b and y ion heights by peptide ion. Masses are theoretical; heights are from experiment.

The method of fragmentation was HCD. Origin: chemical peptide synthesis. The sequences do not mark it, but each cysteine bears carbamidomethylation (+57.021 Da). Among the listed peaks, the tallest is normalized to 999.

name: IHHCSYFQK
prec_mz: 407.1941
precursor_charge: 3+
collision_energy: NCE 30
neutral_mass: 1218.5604
peakList:
- [147.113, 777, "y1"]
- [194.608, 92, "b3++"]
- [251.150, 405, "b2"]
- [274.624, 141, "b4++"]
- [275.171, 294, "y2"]
- [318.140, 110, "b5++"]
- [388.209, 622, "b3"]
- [399.671, 210, "b6++"]
- [422.240, 490, "y3"]
- [473.205, 133, "b7++"]
- [485.216, 717, "y7++"]
- [537.235, 85, "b8++"]
- [553.745, 999, "y8++"]
- [635.272, 149, "b5"]
- [672.335, 392, "y5"]
- [798.335, 212, "b6"]
- [969.425, 155, "y7"]

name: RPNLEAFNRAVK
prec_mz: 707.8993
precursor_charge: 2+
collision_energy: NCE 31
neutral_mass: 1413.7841
peakList:
- [147.113, 356, "y1"]
- [246.181, 113, "y2"]
- [254.161, 167, "b2"]
- [317.218, 131, "y3"]
- [368.204, 72, "b3"]
- [473.319, 77, "y4"]
- [549.794, 834, "b9++"]
- [585.312, 251, "b10++"]
- [610.331, 472, "b5"]
- [629.849, 210, "y11++"]
- [634.847, 999, "b11++"]
- [681.368, 210, "b6"]
- [805.468, 459, "y7"]
- [828.436, 134, "b7"]
- [934.510, 107, "y8"]
- [942.479, 166, "b8"]
- [1047.595, 85, "y9"]
- [1161.637, 125, "y10"]
- [1258.690, 600, "y11"]

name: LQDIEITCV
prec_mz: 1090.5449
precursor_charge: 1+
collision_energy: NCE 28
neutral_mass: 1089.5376
peakList:
- [242.150, 282, "b2"]
- [278.117, 275, "y2"]
- [357.177, 892, "b3"]
- [379.165, 248, "y3"]
- [470.261, 367, "b4"]
- [492.249, 82, "y4"]
- [599.304, 999, "b5"]
- [621.291, 121, "y5"]
- [712.388, 419, "b6"]
- [813.435, 196, "b7"]
- [849.402, 27, "y7"]
- [973.466, 67, "b8"]

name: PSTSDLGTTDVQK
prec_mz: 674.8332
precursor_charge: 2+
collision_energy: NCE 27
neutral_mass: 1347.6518
peakList:
- [147.113, 265, "y1"]
- [185.092, 519, "b2"]
- [275.171, 161, "y2"]
- [286.140, 173, "b3"]
- [374.240, 132, "y3"]
- [488.199, 346, "b5"]
- [489.267, 76, "y4"]
- [590.314, 115, "y5"]
- [601.283, 159, "b6"]
- [691.362, 139, "y6"]
- [748.384, 999, "y7"]
- [860.400, 101, "b9"]
- [861.468, 404, "y8"]
- [976.495, 693, "y9"]
- [1063.527, 535, "y10"]
- [1164.574, 465, "y11"]
- [1202.554, 115, "b12"]
- [1251.606, 405, "y12"]

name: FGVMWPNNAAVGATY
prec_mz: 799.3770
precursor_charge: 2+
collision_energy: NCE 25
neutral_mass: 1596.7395
peakList:
- [182.081, 519, "y1"]
- [283.129, 999, "y2"]
- [304.166, 381, "b3"]
- [411.187, 129, "y4"]
- [435.206, 212, "b4"]
- [510.256, 125, "y5"]
- [621.285, 620, "b5"]
- [652.330, 214, "y7"]
- [977.469, 577, "y10"]
- [1017.461, 127, "b9"]
- [1088.498, 349, "b10"]
- [1163.548, 158, "y11"]
- [1187.567, 450, "b11"]
- [1244.588, 132, "b12"]
- [1315.625, 329, "b13"]

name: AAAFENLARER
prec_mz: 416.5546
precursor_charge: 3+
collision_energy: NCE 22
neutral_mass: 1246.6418
peakList:
- [143.081, 144, "b2"]
- [175.119, 10, "y1"]
- [214.119, 27, "b3"]
- [266.154, 2, "y4++"]
- [304.162, 1, "y2"]
- [322.696, 2, "y5++"]
- [361.187, 2, "b4"]
- [379.717, 23, "y6++"]
- [444.238, 120, "y7++"]
- [517.773, 320, "y8++"]
- [531.300, 2, "y4"]
- [553.291, 999, "y9++"]
- [588.810, 185, "y10++"]